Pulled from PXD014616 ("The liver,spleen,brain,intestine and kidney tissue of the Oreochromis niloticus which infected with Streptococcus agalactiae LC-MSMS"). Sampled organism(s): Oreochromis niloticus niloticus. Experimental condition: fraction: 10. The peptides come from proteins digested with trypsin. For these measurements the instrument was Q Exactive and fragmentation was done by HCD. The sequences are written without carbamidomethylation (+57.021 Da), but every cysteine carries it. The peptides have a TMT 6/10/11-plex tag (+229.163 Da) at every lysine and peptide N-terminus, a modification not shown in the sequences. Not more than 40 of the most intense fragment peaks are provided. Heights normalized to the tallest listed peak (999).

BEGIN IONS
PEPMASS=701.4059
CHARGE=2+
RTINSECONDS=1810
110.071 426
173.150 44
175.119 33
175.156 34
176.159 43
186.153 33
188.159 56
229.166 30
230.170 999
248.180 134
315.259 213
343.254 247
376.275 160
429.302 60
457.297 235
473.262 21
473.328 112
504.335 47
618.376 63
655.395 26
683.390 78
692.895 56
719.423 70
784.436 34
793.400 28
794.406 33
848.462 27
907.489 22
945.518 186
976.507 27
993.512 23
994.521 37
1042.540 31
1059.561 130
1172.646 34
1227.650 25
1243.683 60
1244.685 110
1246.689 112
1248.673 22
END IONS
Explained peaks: 230.170 is whole tag, 315.259 is a1, 343.254 is b1, 376.275 is y1, 429.302 is a2, 457.297 is b2, 473.262 is y6++, 504.335 is y2, 618.376 is y3, 655.395 is a4, 683.390 is b4, 692.895 is parent-NH3++, 719.423 is y4, 784.436 is b5, 848.462 is y5, 945.518 is y6, 1042.540 is y7-NH3, 1059.561 is y7
Proposed sequence: INPETNQK - very strong, 99%
PTMs: only the fixed ones
Theoretical neutral mass: 1400.8029 Da
Precursor error: -4.0 ppm
Bonds covered: 7 of 7
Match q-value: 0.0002
Source protein: mitogen-activated protein kinase kinase (map2k6, A0A669CZE2)
Taxon: Oreochromis niloticus
Observed mass: 1400.797 Da
Residues whose order the peaks leave open: none